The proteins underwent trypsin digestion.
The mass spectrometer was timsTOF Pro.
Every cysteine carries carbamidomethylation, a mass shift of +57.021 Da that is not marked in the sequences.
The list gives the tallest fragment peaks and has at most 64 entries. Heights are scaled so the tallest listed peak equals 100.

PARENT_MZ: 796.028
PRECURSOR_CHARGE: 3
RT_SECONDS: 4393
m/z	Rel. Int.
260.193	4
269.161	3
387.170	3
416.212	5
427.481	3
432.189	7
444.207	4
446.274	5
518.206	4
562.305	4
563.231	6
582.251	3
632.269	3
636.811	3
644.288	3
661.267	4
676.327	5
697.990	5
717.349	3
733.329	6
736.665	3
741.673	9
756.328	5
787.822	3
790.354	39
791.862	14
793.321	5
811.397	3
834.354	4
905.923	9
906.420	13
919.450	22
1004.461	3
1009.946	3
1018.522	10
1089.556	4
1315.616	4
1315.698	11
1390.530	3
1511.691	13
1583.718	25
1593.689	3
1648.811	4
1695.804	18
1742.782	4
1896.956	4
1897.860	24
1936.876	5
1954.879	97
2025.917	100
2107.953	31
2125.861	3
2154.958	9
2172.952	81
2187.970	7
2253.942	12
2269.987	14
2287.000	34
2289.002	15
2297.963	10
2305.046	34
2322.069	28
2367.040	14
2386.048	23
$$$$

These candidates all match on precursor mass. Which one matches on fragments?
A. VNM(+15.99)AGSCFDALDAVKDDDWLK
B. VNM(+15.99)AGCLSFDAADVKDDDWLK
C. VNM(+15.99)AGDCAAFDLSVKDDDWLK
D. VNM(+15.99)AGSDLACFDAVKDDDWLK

Choose D, VNM(+15.99)AGSDLACFDAVKDDDWLK. b and y ions matched: 13 for A, 11 for B, 11 for C and 16 for D.

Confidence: almost certain
Interpreted peaks: 2025.917 [y18], 1954.879 [y17], 2172.952 [y19], 790.354 [p-NH3(3+)], 2287.000 [y20], 1897.860 [y16], 919.450 [y7], 1695.804 [y14], 791.862 [y13(2+)], 2269.987 [y20-NH3], 1511.691 [y12], 906.420 [y15(2+) 13C], 1018.522 [y8], 2154.958 [y19-H2O], 905.923 [y15(2+)], 432.189 [b4], 1936.876 [y17-H2O], 446.274 [y3], 676.327 [y5], 260.193 [y2], 1089.556 [y9], 387.170 [y6-H2O(2+)], 811.397 [b9-CH4SO], 1004.461 [y18-H2O(2+)]